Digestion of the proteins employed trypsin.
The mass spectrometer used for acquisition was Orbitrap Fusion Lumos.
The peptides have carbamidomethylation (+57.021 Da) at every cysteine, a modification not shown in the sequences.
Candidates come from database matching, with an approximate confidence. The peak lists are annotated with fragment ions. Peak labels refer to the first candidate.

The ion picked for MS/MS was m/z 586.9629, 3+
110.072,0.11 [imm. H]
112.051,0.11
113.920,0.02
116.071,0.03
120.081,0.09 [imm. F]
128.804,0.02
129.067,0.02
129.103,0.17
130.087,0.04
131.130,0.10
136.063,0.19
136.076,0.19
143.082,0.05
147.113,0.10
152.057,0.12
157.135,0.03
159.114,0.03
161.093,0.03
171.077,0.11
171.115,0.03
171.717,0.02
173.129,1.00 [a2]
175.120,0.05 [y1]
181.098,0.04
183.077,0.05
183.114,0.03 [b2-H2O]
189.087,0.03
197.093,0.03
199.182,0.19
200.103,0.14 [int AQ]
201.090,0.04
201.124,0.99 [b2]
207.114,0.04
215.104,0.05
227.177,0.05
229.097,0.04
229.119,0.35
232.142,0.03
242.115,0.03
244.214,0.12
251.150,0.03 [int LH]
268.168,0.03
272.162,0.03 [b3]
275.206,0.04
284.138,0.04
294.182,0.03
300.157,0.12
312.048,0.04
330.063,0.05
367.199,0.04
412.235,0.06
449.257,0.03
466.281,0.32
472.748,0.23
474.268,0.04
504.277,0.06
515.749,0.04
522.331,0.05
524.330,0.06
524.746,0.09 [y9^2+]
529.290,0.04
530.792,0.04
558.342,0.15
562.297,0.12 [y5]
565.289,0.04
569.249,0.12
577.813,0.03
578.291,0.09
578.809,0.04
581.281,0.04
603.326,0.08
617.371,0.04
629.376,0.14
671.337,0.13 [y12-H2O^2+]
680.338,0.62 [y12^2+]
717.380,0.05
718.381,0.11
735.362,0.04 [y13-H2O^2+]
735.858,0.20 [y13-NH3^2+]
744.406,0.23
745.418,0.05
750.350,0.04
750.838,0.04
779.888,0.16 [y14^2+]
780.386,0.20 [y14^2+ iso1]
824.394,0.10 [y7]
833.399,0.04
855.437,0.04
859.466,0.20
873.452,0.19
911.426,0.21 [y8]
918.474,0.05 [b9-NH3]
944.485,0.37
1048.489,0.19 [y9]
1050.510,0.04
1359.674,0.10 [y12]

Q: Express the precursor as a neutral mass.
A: The value is 1757.867 Da, the product of (m/z − 1.00728) and 3.

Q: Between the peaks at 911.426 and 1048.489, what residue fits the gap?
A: A residue mass of 137.059, that of histidine (H), matches the observed gap of 137.063.

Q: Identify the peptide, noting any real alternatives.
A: SIAQPTLHSFDTAQSR - almost certain

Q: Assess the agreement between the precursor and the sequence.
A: By calculation the m/z is 586.9638, which means an error of -1.6 ppm.

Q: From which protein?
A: Regulator of G-protein signaling 18 (Rgs18, Q99PG4), residues 164 to 179.

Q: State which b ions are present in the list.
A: b2 and b3.

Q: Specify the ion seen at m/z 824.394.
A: That peak, m/z 824.394, is y7: the last 7 residues (FDTAQSR), charge 1+.